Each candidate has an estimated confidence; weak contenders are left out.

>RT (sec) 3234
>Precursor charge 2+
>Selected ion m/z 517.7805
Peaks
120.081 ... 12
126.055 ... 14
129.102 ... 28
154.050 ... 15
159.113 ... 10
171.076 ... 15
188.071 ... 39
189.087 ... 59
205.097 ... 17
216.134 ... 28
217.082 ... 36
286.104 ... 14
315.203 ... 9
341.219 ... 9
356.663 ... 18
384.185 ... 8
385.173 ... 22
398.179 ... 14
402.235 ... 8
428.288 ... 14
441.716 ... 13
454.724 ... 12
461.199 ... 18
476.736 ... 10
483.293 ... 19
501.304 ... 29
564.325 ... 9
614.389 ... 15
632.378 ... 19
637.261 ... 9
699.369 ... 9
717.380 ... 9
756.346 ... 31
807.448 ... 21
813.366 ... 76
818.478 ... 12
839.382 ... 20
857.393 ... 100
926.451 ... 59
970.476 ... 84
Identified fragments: {"205.097": "y1 +W", "632.378": "y5", "818.478": "y7 +SV", "217.082": "b2 +SE", "717.380": "b7", "286.104": "b3-H2O", "385.173": "b4-H2O", "699.369": "b7-H2O", "189.087": "a2", "315.203": "VSK internal", "402.235": "SVSK internal", "428.288": "SKVL internal"}
Suggested sequence: SESVSKVLW, 99%
Mods: none
Chemical formula: C47H75N11O15
Precursor mass error: +2.0 ppm
Intensity explained: 24%
Bond coverage: 4 of 8
Protein match: Ras GTPase-activating-like protein IQGAP2 (IQGAP2, Q13576)
Residues: 509-517
Organism: Homo sapiens
Order not shown by the fragments: S1-E2, S3-V4, S5-V7

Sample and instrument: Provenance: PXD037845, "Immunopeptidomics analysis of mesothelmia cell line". Sample source (organism): Homo sapiens. Protease treatment was omitted before the peptides were measured. Which instrument? Orbitrap Fusion.